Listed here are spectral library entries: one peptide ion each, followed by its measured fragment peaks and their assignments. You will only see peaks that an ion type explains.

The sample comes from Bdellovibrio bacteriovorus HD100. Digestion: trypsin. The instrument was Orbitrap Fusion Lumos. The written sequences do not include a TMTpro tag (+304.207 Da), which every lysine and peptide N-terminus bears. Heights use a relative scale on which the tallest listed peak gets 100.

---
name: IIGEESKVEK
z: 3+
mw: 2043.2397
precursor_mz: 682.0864
MZ: [1626.955,1513.877,846.485,818.494,813.980,797.467,757.438,732.950,728.926,717.446,679.429,676.085,664.406,599.886,588.402,580.361,556.373,531.381,451.319,418.298,390.303,305.214]
RelativeIntensity: [7.8,6.7,22.2,5.4,61.2,25.7,41.3,25.4,5.5,19.8,24.3,14.9,13.7,14.9,6.6,35.1,6.5,33.4,41.3,100.0,36.5,41.1]
ion: ["y9","y8","b5","a5","y9^2","b9^2","y8^2","b8^2","y7^2","b4","y3","precursor-18^3","y6^2","y5^2","b3","y2","y4^2","b2","y1","b1","a1","whole tag"]
Match confidence: 99%

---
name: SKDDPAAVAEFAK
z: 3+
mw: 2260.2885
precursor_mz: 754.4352
MZ: [1437.762,1392.793,1322.720,1293.735,1222.692,1207.698,1110.642,1054.597,1039.608,968.572,939.573,869.504,798.467,796.941,732.420,696.902,669.425,647.368,611.849,576.331,527.804,522.356,518.799,470.291,451.319,392.246,339.202,305.213,240.134]
RelativeIntensity: [1.4,1.6,2.0,2.7,1.6,19.0,1.4,18.9,5.6,8.4,1.9,23.4,15.6,13.0,10.7,19.7,21.9,39.8,23.3,2.7,100.0,23.3,2.2,14.4,22.9,2.5,1.4,5.5,1.4]
ion: ["y11","b8","y10","b7","b6","y9","y8","b4","y7","y6","b3","y5","y4","b10^2","b9^2","b8^2","y3","b7^2","b6^2","b5^2","b4^2","y2","b4-18^2","b3^2","y1","b1","internal PAAV","whole tag","internal PAA"]
Match confidence: 99%

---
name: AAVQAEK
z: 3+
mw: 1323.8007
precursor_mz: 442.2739
MZ: [762.433,745.454,674.416,651.401,646.425,633.390,580.363,562.352,546.358,518.363,451.321,447.289,419.295,381.228,376.252,348.258,305.214,281.680,228.134,226.164,201.087]
RelativeIntensity: [5.0,1.9,9.5,20.8,1.1,1.1,19.1,6.7,48.2,7.3,35.0,100.0,5.5,4.1,24.3,2.4,8.1,4.3,1.4,1.4,1.4]
ion: ["y4-17","b5","b4","y3","a4","y3-18","y2","y2-18","b3","a3","y1","b2","a2","y4-18^2","b1","a1","whole tag","y2-18^2","internal VQ","y1^2","internal AE"]
Match confidence: 99%

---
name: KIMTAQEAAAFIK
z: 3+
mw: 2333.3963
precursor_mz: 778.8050
MZ: [924.581,812.973,812.474,776.958,741.936,741.433,737.516,705.916,641.398,564.404,451.320,369.262,305.213]
RelativeIntensity: [12.6,24.5,17.1,28.3,38.6,36.6,36.5,41.7,32.2,39.7,100.0,28.0,28.9]
ion: ["y6","b10^2 iso1","b10^2","b9^2","b8^2 iso1","b8^2","b1","b7^2","b6^2","y2","y1","b1^2","whole tag"]
Match confidence: 99%